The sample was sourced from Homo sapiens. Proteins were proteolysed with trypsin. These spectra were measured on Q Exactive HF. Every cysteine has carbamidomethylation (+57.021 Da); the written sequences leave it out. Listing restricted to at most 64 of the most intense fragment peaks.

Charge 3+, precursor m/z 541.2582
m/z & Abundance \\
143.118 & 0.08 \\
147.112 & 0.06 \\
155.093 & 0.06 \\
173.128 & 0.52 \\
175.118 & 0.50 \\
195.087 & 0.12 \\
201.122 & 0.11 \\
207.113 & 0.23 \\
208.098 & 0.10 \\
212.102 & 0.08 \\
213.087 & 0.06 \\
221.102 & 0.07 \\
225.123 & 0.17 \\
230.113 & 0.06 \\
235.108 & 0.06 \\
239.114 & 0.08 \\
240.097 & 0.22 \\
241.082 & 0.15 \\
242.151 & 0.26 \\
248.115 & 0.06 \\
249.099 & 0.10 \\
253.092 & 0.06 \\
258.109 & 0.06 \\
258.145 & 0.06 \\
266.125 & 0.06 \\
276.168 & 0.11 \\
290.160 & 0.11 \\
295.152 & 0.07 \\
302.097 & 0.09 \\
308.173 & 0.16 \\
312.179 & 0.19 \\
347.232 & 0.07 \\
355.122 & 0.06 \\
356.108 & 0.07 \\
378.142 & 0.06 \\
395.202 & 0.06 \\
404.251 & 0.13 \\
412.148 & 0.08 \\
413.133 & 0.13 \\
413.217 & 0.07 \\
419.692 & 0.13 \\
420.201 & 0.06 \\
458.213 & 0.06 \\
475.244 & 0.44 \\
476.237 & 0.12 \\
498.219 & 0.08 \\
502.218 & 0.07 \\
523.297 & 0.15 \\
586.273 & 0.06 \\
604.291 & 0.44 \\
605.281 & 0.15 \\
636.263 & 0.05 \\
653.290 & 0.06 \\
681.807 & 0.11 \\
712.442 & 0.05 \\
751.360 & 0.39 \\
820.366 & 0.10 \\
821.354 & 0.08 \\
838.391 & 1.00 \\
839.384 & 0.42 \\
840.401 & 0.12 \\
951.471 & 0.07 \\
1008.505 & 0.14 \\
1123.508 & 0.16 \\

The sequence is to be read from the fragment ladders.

Precursor record: m/z 541.2582 | charge 3+ | neutral mass 1620.753 Da.

Stepping through the y ions from the C-terminus, beginning from water plus a proton (19.018):
y1 175.118: +156.100 = R
y2 312.179: +137.061 = H
y3 475.244: +163.065 = Y
y4 604.291: +129.047 = E
y5 751.360: +147.069 = F
y6 838.391: +87.031 = S
y7 951.471: +113.080 = L/I
y8 1008.505: +57.034 = G
Last y ion to whole peptide (MH+): 613.26 = an open gap

These steps get as far as [613.26 Da]GLSFEYHR, leaving the gaps open. Each L may be isoleucine.

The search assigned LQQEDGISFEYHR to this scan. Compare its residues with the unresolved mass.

The gap of 613.26 is LQQED, calculated 613.271.
The peptide's calculated mass is 1620.753 Da.

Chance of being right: 99%
Labelled peaks: {"175.118": "y1+", "312.179": "y2+", "475.244": "y3+", "604.291": "y4+", "751.360": "y5+", "838.391": "y6+", "419.692": "y6++", "951.471": "y7+", "476.237": "y7++", "1008.505": "y8+", "1123.508": "y9+", "242.151": "b2+", "295.152": "y2-NH3+", "458.213": "y3-NH3+", "586.273": "y4-H2O+", "820.366": "y6-H2O+", "821.354": "y6-NH3+", "681.807": "y11-H2O++", "225.123": "b2-NH3+", "653.290": "b6-H2O+", "207.113": "SF-CO internal", "230.113": "QE-CO internal", "235.108": "SF internal", "240.097": "QE-H2O internal", "258.109": "QE internal", "258.145": "GIS internal", "302.097": "EDG internal"}